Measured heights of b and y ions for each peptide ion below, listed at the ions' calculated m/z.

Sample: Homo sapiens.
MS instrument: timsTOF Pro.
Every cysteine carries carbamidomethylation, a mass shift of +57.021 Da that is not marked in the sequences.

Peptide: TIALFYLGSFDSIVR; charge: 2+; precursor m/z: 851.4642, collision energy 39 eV
(1416.752,543) y12
(1303.668,48) y11
(1228.625,250) b11
(1156.600,341) y10
(993.536,471) y9
(880.452,639) y8
(879.497,307) b8
(823.431,586) y7
(822.476,351) b7
(736.399,327) y6
(709.392,399) b6
(589.330,336) y5
(546.329,336) b5
(474.303,403) y4
(399.260,874) b4
(286.176,999) b3
(274.187,399) y2
(215.139,490) b2

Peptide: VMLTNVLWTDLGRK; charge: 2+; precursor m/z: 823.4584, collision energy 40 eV
(1087.626,563) y9
(988.557,999) y8
(875.473,595) y7
(771.443,991) b7
(658.359,801) b6
(559.291,682) b5

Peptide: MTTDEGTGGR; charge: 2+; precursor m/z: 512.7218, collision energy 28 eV
(893.396,396) y9
(792.348,380) y8
(691.301,735) y7
(576.274,726) y6
(447.231,999) y5

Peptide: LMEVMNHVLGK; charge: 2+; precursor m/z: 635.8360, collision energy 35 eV
(1157.581,243) y10
(1124.559,67) b10
(1067.538,208) b9
(1026.540,911) y9
(954.454,180) b8
(897.497,942) y8
(855.385,282) b7
(798.429,950) y7
(718.326,210) b6
(667.389,999) y6
(604.283,137) b5
(553.346,519) y5
(473.243,208) b4
(416.287,490) y4
(374.174,490) b3
(317.218,388) y3
(245.132,194) b2
(204.134,104) y2

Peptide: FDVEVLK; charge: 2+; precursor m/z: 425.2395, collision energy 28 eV
(702.403,999) y6
(587.376,608) y5
(488.308,653) y4
(359.265,290) y3
(263.103,882) b2
(260.197,876) y2

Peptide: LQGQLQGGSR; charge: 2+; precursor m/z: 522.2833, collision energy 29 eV
(930.475,460) y9
(802.417,999) y8
(745.395,170) y7
(617.337,262) y6
(540.314,160) b5
(504.252,176) y5
(427.230,401) b4
(376.194,453) y4
(319.172,364) y3
(299.171,351) b3

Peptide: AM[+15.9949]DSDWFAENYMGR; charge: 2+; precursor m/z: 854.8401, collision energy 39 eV
(1490.600,126) y12
(1375.574,197) y11
(1288.542,139) y10
(1183.436,213) b10
(1173.515,145) y9
(1069.393,191) b9
(987.435,509) y8
(940.351,280) b8
(869.313,265) b7
(840.367,999) y7
(769.330,392) y6
(722.245,278) b6
(640.287,672) y5
(536.166,299) b5
(526.244,382) y4
(421.139,210) b4
(363.181,364) y3
(334.107,280) b3
(232.140,280) y2

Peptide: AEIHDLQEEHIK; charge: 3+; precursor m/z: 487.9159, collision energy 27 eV
(1148.569,643) y9
(1011.511,434) y8
(807.400,391) b7
(783.400,773) y6
(695.852,695) y11 2+
(679.341,912) b6
(655.341,660) y5
(631.330,999) y10 2+
(574.788,773) y9 2+
(566.257,704) b5
(526.298,695) y4
(397.256,521) y3

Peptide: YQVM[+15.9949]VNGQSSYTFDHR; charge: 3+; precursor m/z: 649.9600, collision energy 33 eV
(1140.507,200) y9
(1012.448,522) y8
(925.416,400) y7
(892.905,999) y15 2+
(887.380,338) b15 2+
(838.384,753) y6
(675.321,745) y5
(637.301,661) b5
(574.273,530) y4
(538.233,761) b4
(427.205,615) y3
(419.696,745) y6 2+
(391.198,230) b3
(312.178,622) y2
(292.129,792) b2

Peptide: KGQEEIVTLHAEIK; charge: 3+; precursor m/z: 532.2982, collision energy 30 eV
(998.552,920) b9
(910.536,385) y8
(885.468,614) b8
(811.467,763) y7
(784.420,795) b7
(733.896,999) y13 2+
(710.420,519) y6
(685.352,779) b6
(668.349,551) b12 2+
(641.356,700) y11 2+
(603.828,739) b11 2+
(597.336,724) y5
(572.267,708) b5
(460.277,763) y4
(443.225,787) b4
(389.239,488) y3
(314.182,519) b3